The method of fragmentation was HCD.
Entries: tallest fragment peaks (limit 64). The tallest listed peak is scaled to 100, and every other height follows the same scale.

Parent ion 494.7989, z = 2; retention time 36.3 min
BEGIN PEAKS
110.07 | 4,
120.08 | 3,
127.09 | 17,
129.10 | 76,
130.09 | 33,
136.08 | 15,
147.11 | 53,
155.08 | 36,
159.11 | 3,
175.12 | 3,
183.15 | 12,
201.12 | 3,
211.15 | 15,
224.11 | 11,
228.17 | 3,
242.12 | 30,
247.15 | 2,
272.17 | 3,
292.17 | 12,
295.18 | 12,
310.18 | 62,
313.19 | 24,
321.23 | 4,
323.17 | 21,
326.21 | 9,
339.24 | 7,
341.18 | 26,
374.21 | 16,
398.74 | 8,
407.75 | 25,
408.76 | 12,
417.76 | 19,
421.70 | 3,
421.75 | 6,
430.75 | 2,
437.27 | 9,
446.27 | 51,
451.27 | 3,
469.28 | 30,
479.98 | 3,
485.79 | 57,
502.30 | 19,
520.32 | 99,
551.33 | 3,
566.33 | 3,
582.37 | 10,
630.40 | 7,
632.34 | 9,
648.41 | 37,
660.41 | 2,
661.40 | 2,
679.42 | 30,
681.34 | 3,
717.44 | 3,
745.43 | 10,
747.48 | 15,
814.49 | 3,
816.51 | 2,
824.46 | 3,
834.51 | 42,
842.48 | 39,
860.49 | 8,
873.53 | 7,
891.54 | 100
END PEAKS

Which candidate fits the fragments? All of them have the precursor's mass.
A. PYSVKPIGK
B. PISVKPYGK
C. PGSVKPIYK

Result: C, PGSVKPIYK.

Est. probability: 0.99
Annotated peaks:
- a2, 127.09
- y1-H2O, 129.10
- y1-NH3, 130.09
- Imm-Y, 136.08
- y1, 147.11
- b2, 155.08
- int PI-CO, 183.15
- int PI, 211.15
- b3-H2O, 224.11
- int VK, 228.17
- b3, 242.12
- y2-H2O, 292.17
- y2, 310.18
- a4, 313.19
- b4-H2O, 323.17
- int KPI, 339.24
- b4, 341.18
- int PIY, 374.21
- y7-H2O++, 408.76
- y7++, 417.76
- b8++, 421.75
- y8-H2O++, 437.27
- y8++, 446.27
- b5-H2O, 451.27
- b5, 469.28
- precursor-H2O++, 485.79
- y4-H2O, 502.30
- y4, 520.32
- b6, 566.33
- y5, 648.41
- b7-H2O, 661.40
- b7, 679.42
- y6, 747.48
- a8, 814.49
- y7-H2O, 816.51
- y7, 834.51
- b8, 842.48
- y8-H2O, 873.53
- y8, 891.54